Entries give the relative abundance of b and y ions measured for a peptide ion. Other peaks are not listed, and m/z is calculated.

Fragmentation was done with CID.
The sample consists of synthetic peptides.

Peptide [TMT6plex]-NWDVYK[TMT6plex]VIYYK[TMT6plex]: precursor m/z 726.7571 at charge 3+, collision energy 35
344.213 (160) b1,
376.276 (210) y1,
457.781 (40) y5++,
530.292 (90) b2,
539.339 (420) y2,
632.858 (740) b6++,
636.410 (170) y6++,
645.319 (910) b3,
682.392 (1000) b7++,
702.402 (760) y3,
717.942 (330) y7++,
738.934 (550) b8++,
744.388 (110) b4,
767.476 (910) y8++,
815.486 (540) y4,
820.466 (310) b9++,
824.989 (150) y9++,
901.998 (170) b10++,
907.451 (90) b5,
914.555 (250) y5,
918.029 (170) y10++,
1264.709 (10) b6,
1271.813 (20) y6,
1363.777 (20) b7,
1434.876 (10) y7,
1476.861 (30) b8,
1639.925 (10) b9,
1648.971 (10) y9

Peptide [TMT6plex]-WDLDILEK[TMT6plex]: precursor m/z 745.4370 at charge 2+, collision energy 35
376.276 (390) y1,
416.250 (230) b1,
505.318 (270) y2,
531.276 (940) b2,
618.402 (370) y3,
644.361 (210) b3,
759.387 (1000) b4,
846.513 (160) y5,
872.472 (310) b5,
959.597 (680) y6,
985.556 (260) b6,
1074.624 (260) y7,
1114.598 (310) b7

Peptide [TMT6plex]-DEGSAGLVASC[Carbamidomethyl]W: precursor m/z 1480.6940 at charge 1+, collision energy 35
474.240 (70) b2,
531.261 (50) b3,
618.293 (150) b4,
689.330 (210) b5,
746.352 (500) b6,
859.436 (880) b7,
958.504 (1000) b8,
1007.461 (20) y10,
1029.541 (650) b9,
1116.573 (260) b10,
1136.504 (30) y11,
1276.604 (220) b11

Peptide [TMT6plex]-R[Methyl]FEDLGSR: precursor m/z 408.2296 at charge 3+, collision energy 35
131.579 (140) y2++,
175.119 (50) y1,
200.647 (50) b1++,
216.632 (30) y4++,
262.151 (50) y2,
274.181 (20) b2++,
319.172 (230) y3,
338.703 (150) b3++,
396.216 (1000) b4++,
400.287 (50) b1,
432.257 (460) y4,
452.758 (10) b5++,
481.269 (60) b6++,
524.785 (270) b7++,
547.283 (150) y5,
547.355 (80) b2,
676.326 (10) y6,
823.394 (10) y7

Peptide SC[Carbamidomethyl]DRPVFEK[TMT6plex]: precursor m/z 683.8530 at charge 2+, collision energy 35
248.070 (70) b2,
358.163 (290) b6++,
363.097 (10) b3,
376.276 (850) y1,
424.758 (10) y5++,
431.697 (30) b7++,
496.219 (50) b8++,
502.808 (30) y6++,
505.318 (390) y2,
519.198 (20) b4,
560.322 (50) y7++,
616.251 (80) b5,
640.337 (330) y8++,
652.387 (1000) y3,
715.319 (40) b6,
751.455 (20) y4,
848.508 (10) y5,
862.388 (320) b7,
991.430 (580) b8,
1004.609 (20) y6,
1119.636 (130) y7

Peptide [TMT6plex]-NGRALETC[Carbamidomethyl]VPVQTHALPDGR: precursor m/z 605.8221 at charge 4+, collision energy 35
232.140 (544) y2,
383.204 (53) y7++,
433.728 (53) y8++,
435.753 (35) b6++,
444.220 (175) y4,
486.277 (18) b7++,
497.757 (18) y9++,
517.596 (18) y14+++,
547.291 (35) y10++,
557.304 (246) y5,
560.611 (35) y15+++,
566.293 (228) b8++,
595.817 (105) y11++,
598.305 (18) y16+++,
615.827 (456) b9++,
621.984 (1000) y17+++,
628.341 (351) y6,
645.352 (35) y12++,
659.689 (631) b16+++,
664.353 (53) b10++,
692.040 (35) b17+++,
713.887 (421) b11++,
725.367 (105) y13++,
730.383 (982) b18+++,
749.390 (35) b19+++,
765.400 (140) y7,
775.891 (35) y14++,
777.917 (438) b12++,
828.440 (421) b13++,
866.448 (88) y8,
896.954 (18) y16++,
932.473 (18) y17++,
994.506 (18) y9,
1230.646 (35) b9